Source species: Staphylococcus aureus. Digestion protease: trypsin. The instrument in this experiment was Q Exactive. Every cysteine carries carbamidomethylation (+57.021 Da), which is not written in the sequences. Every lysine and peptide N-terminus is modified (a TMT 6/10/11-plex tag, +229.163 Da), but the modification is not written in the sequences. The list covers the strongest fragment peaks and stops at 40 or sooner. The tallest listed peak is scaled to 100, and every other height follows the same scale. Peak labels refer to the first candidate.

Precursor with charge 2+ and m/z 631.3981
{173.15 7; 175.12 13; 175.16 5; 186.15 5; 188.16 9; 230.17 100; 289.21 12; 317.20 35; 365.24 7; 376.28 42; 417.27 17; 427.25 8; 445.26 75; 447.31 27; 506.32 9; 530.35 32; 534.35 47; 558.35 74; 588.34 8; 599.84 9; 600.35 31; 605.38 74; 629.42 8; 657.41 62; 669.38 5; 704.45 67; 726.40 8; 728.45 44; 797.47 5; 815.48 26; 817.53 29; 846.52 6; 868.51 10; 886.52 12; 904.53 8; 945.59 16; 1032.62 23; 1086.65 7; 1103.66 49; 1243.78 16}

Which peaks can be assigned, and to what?
y1 at 376.28; y2 at 447.31; y3 at 534.35; y4 at 605.38; y5 at 704.45; y6 at 817.53; y7 at 945.59; b1 at 317.20; b2 at 445.26; b3 at 558.35; b4 at 657.41; b5 at 728.45; b6 at 815.48; b7 at 886.52; b2-H2O at 427.25; b6-H2O at 797.47; b7-H2O at 868.51; a1 at 289.21; a2 at 417.27; a3 at 530.35; a4 at 629.42; cleaved tag at 230.17

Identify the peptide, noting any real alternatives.
SQIVASAK
Match confidence: secure

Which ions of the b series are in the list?
b1, b2, b3, b4, b5, b6 and b7.

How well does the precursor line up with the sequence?
The calculated m/z equals 631.3976; accordingly, the error equals +0.7 ppm.

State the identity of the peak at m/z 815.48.
The ion b6 accounts for m/z 815.48: the first 6 residues (SQIVAS), charge 1+.